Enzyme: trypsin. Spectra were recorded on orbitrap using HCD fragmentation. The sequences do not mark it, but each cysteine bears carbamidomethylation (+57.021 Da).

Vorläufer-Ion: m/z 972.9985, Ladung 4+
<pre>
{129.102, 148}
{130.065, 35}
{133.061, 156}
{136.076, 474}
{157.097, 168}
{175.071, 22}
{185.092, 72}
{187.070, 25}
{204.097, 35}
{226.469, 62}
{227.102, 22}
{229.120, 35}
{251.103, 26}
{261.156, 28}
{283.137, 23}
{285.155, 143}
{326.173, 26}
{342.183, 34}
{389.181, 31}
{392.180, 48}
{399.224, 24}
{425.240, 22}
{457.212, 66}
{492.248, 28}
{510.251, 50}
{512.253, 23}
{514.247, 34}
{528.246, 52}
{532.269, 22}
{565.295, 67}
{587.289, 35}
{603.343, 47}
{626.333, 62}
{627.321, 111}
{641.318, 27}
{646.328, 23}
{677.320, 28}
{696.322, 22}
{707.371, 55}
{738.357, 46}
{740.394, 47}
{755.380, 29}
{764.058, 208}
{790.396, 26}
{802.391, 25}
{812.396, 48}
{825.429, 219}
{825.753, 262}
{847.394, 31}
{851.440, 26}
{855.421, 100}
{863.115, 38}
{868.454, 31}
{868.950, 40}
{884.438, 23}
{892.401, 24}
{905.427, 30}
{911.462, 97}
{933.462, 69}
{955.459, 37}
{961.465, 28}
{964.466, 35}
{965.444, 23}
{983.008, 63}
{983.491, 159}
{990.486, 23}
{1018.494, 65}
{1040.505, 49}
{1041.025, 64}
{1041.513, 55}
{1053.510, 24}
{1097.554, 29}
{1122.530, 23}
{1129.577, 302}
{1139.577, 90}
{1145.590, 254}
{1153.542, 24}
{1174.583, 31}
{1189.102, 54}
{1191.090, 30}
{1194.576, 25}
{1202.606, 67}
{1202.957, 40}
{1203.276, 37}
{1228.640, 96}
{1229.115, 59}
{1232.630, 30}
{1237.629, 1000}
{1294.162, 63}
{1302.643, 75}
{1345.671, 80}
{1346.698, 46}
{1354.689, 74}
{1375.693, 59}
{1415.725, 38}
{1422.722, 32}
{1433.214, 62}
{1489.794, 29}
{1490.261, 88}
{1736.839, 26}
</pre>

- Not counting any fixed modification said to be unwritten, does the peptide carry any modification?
  No.

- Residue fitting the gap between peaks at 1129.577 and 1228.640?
  The spacing of 99.063 matches valine (V), whose residue mass is 99.068.

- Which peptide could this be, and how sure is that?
  GVQPMLDAVIDYLPSPLDVESVQGHVPGKEDEVISR [99%]

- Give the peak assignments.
  129.102 [a2], 136.076 [immonium Y], 157.097 [b2], 185.092 [internal PS], 187.070 [internal DA], 285.155 [b3], 326.173 [internal PLD], 342.183 [internal PML], 392.180 [internal IDY], 399.224 [internal LDAV], 425.240 [internal PLDV], 457.212 [internal PMLD], 510.251 [internal PSPLD], 528.246 [internal PMLDA], 565.295 [y10 2+], 603.343 [y5], 626.333 [b6], 641.318 [internal PLDVES], 764.058 [y21 3+], 812.396 [b8], 825.429 [y15 2+], 863.115 [y24 3+], 868.950 [y16 2+], 911.462 [b9], 933.462 [y17 2+], 983.008 [y18 2+], 1040.505 [y19 2+], 1129.577 [y10], 1139.577 [b11], 1145.590 [y21 2+], 1189.102 [y22 2+], 1228.640 [y11], 1229.115 [y23-NH3 2+], 1237.629 [y23 2+], 1294.162 [y24 2+], 1302.643 [b12], 1375.693 [y25 2+], 1415.725 [b13], 1422.722 [y13], 1433.214 [y26 2+]

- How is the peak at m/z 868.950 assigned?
  The peak at m/z 868.950 is y16 2+: the last 16 residues (SVQGHVPGKEDEVISR), charge 2+.